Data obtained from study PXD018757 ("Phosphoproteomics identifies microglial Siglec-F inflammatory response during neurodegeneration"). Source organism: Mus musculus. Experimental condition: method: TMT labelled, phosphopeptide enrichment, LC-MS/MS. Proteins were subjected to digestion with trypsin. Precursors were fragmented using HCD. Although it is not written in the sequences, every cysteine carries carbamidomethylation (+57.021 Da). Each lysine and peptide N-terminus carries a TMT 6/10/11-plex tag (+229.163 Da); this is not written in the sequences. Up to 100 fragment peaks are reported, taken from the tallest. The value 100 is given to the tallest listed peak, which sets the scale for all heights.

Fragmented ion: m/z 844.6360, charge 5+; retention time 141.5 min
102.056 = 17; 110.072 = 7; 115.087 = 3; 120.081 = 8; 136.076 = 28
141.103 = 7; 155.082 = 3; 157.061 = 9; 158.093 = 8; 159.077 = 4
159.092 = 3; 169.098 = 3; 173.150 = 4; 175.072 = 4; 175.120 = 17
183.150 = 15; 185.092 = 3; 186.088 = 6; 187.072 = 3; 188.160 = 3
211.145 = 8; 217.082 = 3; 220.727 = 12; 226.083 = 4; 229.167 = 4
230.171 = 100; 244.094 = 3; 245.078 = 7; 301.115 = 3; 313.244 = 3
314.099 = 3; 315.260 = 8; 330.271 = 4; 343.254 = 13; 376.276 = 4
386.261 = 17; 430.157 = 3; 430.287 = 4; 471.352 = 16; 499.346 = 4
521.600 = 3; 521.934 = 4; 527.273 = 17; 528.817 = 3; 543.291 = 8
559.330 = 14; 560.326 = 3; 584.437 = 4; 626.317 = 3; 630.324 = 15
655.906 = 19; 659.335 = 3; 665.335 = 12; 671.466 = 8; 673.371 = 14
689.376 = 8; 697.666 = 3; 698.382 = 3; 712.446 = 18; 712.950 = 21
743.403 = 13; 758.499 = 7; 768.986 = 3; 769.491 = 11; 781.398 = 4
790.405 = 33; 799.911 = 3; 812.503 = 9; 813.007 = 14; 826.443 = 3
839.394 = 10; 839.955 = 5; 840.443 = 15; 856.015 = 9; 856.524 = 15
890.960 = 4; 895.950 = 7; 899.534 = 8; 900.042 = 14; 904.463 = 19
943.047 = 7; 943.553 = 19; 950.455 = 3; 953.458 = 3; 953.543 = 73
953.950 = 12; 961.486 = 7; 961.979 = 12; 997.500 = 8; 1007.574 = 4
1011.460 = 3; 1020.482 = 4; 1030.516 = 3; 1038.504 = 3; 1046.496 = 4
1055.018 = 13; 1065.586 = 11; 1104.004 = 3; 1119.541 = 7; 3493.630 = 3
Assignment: ISENYSDKS[Phospho]DVENADESSSSILKPLISPAAER
P(correct): 55%
Other possibilities: ISENYS[Phospho]DKSDVENADESSSSILKPLISPAAER - 40%
Organism: Mus musculus
Neutral mass: 4218.144 Da
Assignments for the leading candidate:
m/z 102.056: immonium E
m/z 136.076: immonium Y
m/z 158.093: y(1)-NH3
m/z 175.120: y(1)
m/z 230.171: whole tag
m/z 301.115: int. NAD
m/z 315.260: a(1)
m/z 343.254: b(1)
m/z 430.157: int. ENAD
m/z 430.287: b(2)
m/z 543.291: y(5)
m/z 559.330: b(3)
m/z 560.326: int. SDK
m/z 584.437: int. ILK
m/z 630.324: y(6)
m/z 655.906: y(10)++
m/z 671.466: int. SILK
m/z 673.371: b(4)
m/z 689.376: b(8)-H2O++
m/z 698.382: b(8)++
m/z 712.446: y(11)++
m/z 712.950: y(11)++ iso1
m/z 743.403: y(7)
m/z 768.986: y(12)++
m/z 790.405: b(10)-H3PO4++
m/z 812.503: y(13)++
m/z 813.007: y(13)++ iso1
m/z 839.394: b(10)++
m/z 856.015: y(14)++
m/z 856.524: y(14)++ iso1
m/z 899.534: y(15)++
m/z 900.042: y(15)++ iso1
m/z 904.463: b(12)-H3PO4++
m/z 943.047: y(16)++
m/z 953.458: b(12)++
m/z 953.543: y(9)
m/z 961.486: b(13)-H3PO4++
m/z 961.979: b(13)-H3PO4++ iso1
m/z 1007.574: y(17)++
m/z 1020.482: b(7)-H2O
m/z 1038.504: b(7)